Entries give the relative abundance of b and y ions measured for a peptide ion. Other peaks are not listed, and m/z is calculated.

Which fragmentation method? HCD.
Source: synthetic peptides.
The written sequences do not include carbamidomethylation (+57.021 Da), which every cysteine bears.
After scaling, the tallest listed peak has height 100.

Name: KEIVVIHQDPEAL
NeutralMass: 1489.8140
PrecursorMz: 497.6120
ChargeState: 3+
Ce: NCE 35
mzs: [132.102, 203.139, 258.145, 371.229, 410.258, 470.297, 474.287, 531.801, 569.366, 580.327, 644.848, 680.367, 682.450, 819.509, 947.567, 1062.594]
intensities: [100, 39, 10, 13, 4, 11, 5, 76, 11, 10, 22, 4, 12, 10, 4, 14]
assignment: ["y1", "y2", "b2", "b3", "b7^2+", "b4", "b8^2+", "b9^2+", "b5", "b10^2+", "b11^2+", "b12^2+", "b6", "b7", "b8", "b9"]

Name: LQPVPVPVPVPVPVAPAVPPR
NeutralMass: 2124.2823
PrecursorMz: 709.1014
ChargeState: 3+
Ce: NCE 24
mzs: [242.150, 318.695, 339.203, 354.214, 369.224, 438.271, 452.274, 468.293, 535.324, 550.335, 634.392, 636.383, 648.395, 707.420, 731.445, 746.456, 806.488, 830.513, 844.517, 903.541, 942.577, 1002.609, 1026.635, 1099.662, 1222.756, 1295.783, 1489.914]
intensities: [37, 17, 3, 6, 13, 18, 100, 2, 4, 38, 20, 48, 26, 11, 2, 13, 4, 35, 16, 77, 19, 3, 36, 43, 24, 10, 2]
assignment: ["b2", "y6^2+", "b3", "y7^2+", "y3", "b4", "y9^2+", "y4", "b5", "y11^2+", "b6", "y6", "y13^2+", "y7", "b7", "y15^2+", "y8", "b8", "y17^2+", "y9", "y19^2+", "y10", "b10", "y11", "b12", "y13", "b15"]

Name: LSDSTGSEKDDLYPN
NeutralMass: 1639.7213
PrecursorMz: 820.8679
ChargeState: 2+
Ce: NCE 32
mzs: [133.061, 201.123, 230.114, 316.150, 393.177, 403.182, 504.230, 561.251, 568.241, 777.326, 905.421, 1020.448, 1135.475, 1137.506, 1238.554, 1248.559, 1411.622]
intensities: [2, 3, 100, 3, 8, 1, 1, 1, 2, 2, 2, 2, 10, 1, 1, 9, 9]
assignment: ["y1", "b2", "y2", "b3", "y3", "b4", "b5", "b6", "b11^2+", "b8", "b9", "b10", "b11", "y10", "y11", "b12", "b13"]